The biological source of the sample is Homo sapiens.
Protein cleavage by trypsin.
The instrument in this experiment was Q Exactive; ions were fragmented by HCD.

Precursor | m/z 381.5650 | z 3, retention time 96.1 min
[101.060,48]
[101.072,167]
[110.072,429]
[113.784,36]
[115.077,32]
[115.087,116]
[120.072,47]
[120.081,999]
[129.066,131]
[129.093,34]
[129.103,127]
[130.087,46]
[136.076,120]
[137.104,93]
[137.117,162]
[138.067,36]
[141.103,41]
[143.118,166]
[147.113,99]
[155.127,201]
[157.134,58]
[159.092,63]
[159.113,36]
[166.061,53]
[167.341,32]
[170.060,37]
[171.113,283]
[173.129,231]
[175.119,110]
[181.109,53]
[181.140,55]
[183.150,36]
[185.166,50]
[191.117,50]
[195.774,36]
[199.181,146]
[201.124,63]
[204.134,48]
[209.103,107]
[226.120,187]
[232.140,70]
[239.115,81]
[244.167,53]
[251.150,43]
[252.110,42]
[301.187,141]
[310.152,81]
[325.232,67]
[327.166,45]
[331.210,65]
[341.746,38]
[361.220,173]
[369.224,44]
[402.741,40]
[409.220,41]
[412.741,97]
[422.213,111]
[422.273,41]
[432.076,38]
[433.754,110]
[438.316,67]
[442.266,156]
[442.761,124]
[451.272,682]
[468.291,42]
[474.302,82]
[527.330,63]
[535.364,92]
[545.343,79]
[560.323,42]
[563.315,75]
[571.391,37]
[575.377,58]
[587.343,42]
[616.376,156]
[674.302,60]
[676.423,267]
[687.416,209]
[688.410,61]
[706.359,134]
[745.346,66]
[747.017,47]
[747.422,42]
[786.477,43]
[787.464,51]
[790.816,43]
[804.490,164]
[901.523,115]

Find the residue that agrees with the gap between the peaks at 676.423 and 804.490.
The gap amounts to 128.067; the matching residue is glutamine (Q) at residue mass 128.059.

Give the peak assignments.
{"y1 +K(+8)": 155.13, "y3 +GL": 325.23, "y4 +L": 438.32, "y5 +H": 575.38, "y6 +T": 676.42, "y7 +Q": 804.49, "y7++": 402.74, "y8++ +P": 451.27, "b2 +LG": 171.11, "y1-H2O": 137.12, "y7-H2O": 786.48, "y8-H2O++": 442.27, "y8-NH3++": 442.76, "a2": 143.12, "int(GAP)": 226.12, "int(PQT)": 327.17, "int(THLG)": 409.22, "immonium Q": 101.07, "immonium H": 110.07}

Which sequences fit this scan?
1) LGAPQTHLGLK(+8) - confident, 99%